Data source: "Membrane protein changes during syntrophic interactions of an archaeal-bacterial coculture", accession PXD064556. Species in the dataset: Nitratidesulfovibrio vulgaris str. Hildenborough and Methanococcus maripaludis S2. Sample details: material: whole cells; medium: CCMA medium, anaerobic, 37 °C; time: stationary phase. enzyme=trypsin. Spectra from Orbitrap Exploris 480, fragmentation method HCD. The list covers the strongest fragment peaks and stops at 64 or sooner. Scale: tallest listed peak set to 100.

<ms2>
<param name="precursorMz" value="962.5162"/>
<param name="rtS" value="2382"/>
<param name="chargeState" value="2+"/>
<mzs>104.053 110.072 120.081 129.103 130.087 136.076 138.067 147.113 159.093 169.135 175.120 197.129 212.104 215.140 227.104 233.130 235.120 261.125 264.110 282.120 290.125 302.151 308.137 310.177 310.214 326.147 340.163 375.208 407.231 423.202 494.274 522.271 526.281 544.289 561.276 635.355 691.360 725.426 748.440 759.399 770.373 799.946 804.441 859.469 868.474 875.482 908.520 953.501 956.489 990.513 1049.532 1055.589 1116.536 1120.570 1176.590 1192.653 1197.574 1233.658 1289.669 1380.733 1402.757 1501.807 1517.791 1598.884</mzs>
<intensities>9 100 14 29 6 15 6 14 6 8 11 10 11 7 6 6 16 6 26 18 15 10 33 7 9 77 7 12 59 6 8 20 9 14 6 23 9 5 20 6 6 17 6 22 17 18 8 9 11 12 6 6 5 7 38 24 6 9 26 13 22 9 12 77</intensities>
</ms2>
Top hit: STHPVLIWDALFHPYK
Assignment confidence: near certain
Other candidates: none
Modifications: none
Elemental formula: C94H134N22O22
Mass error: +7.0 ppm
Explained intensity: 80%
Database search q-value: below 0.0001
Protein: Large ribosomal subunit protein bL25 (rplY, Q72BR0)
Residues: 74-89
Protein's organism: Nitratidesulfovibrio vulgaris
Neutral mass: 1923.018 Da
Order taken from the database: S1-T2
Interpreted peaks:
110.072 → imm(H)
120.081 → imm(F)
129.103 → y1-H2O
130.087 → y1-NH3
136.076 → imm(Y)
147.113 → y1
159.093 → imm(W)
169.135 → int PV-CO
197.129 → int PV
233.130 → int PY-CO
235.120 → int HP
261.125 → int PY
308.137 → b3-H2O
310.177 → y2
310.214 → int PVL
326.147 → b3
407.231 → y3
423.202 → b4
494.274 → a5
522.271 → b5
526.281 → y4-H2O
544.289 → y4
635.355 → b6
691.360 → y5
748.440 → b7
759.399 → b13++
799.946 → y13++
804.441 → y6
859.469 → y14-H2O++
868.474 → y14++
875.482 → y7
953.501 → parent-H2O++
990.513 → y8
1049.532 → b9
1120.570 → b10
1176.590 → y9
1233.658 → b11
1289.669 → y10
1380.733 → b12
1402.757 → y11
1501.807 → y12
1517.791 → b13
1598.884 → y13